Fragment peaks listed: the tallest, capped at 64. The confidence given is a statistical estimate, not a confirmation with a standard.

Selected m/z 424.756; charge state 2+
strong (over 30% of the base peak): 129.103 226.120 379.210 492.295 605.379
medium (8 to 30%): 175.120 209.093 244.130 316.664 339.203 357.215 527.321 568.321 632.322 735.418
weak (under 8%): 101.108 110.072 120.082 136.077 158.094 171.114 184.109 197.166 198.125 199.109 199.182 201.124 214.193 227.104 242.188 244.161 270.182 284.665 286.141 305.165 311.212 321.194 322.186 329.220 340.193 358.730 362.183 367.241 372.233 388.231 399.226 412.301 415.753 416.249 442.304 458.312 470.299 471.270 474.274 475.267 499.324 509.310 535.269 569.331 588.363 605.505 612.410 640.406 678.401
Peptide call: DKIIGFR 0.99
Monoisotopic mass: 847.4916 Da
Explained intensity: 61%
Bonds covered: 6 of 6
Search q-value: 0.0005
Observed mass: 847.497 Da
Annotated peaks: 101.11 imm(K), 120.08 imm(F), 158.09 y1-NH3, 171.11 IG internal, 175.12 y1, 214.19 KI-CO internal, 226.12 b2-H2O, 227.10 b2-NH3, 242.19 KI internal, 244.13 b2, 305.17 y2-NH3, 322.19 y2, 329.22 a3, 339.20 b3-H2O, 357.22 b3, 358.73 y6-NH3(2+), 362.18 y3-NH3, 367.24 y6(2+), 379.21 y3, 415.75 p-H2O(2+), 442.30 a4, 470.30 b4, 475.27 y4-NH3, 492.30 y4, 499.32 a5, 509.31 b5-H2O, 527.32 b5, 605.38 y5

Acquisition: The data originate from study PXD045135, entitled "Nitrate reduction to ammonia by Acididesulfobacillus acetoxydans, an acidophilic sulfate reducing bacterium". Sample organism: Acididesulfobacillus acetoxydans. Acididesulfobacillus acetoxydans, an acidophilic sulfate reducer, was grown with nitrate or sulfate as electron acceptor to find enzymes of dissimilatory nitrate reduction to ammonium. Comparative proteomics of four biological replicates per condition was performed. Sample conditions: strain: DSM 29876; material: cells; medium: anoxic basal medium with glycerol and yeast extract; time: mid-exponential phase; treatment: sulfate as electron acceptor (20 mM sulfate). Enzymatic digestion was performed using trypsin. Run on Orbitrap Exploris 480, fragmented with HCD.